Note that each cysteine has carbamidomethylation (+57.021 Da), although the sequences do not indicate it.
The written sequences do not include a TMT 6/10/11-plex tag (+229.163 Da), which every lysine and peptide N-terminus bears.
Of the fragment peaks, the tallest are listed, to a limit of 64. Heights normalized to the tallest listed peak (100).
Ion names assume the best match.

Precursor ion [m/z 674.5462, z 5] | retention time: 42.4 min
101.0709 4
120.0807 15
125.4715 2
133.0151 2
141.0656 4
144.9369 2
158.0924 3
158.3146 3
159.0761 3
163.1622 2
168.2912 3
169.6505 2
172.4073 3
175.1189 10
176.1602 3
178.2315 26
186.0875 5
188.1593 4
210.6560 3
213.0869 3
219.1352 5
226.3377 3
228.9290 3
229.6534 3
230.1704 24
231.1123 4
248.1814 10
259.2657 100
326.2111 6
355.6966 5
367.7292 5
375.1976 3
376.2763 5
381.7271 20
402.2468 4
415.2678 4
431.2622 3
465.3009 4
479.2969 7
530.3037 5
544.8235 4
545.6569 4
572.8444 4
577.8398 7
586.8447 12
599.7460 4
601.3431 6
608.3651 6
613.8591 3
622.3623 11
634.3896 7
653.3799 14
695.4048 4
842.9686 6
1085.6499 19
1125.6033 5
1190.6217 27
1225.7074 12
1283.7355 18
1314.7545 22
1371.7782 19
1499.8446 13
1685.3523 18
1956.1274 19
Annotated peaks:
175.1189 → y1+
402.2468 → y3+
530.3037 → y4+
601.3431 → y5+
415.2678 → b3++
479.2969 → b4++
1085.6499 → b5+
586.8447 → b6++
622.3623 → b7++
1314.7545 → b8+
1371.7782 → b9+
1499.8446 → b10+
842.9686 → b12++
158.0924 → y1-NH3+
577.8398 → b6-H2O++
1225.7074 → b7-H2O+
101.0709 → imm(Q)
120.0807 → imm(F)
230.1704 → intact tag
Proposed peptides: {"KQNQQSAAGQGQFGTEFASETNAQQVR": "99%"}
Modified residues: only the fixed ones
Molecular formula: C136[13C]8H228N42[15N]2O49
Precursor error: +1.0 ppm
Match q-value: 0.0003
From protein: Small, acid-soluble spore protein gamma-type (sspE, P07784)
Precursor neutral mass: 3367.695 Da

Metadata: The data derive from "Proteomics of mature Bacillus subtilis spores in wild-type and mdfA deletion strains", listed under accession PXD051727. In terms of species, the sample is from Bacillus subtilis PY79. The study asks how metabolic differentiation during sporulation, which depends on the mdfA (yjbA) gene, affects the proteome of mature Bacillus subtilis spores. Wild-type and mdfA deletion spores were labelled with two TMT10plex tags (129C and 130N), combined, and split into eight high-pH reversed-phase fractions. The sample: strain: PY79; material: mature spores; extract: high pH reversed-phase peptide fraction; fraction: 4. Proteolysis: trypsin. The instrument was Orbitrap Fusion.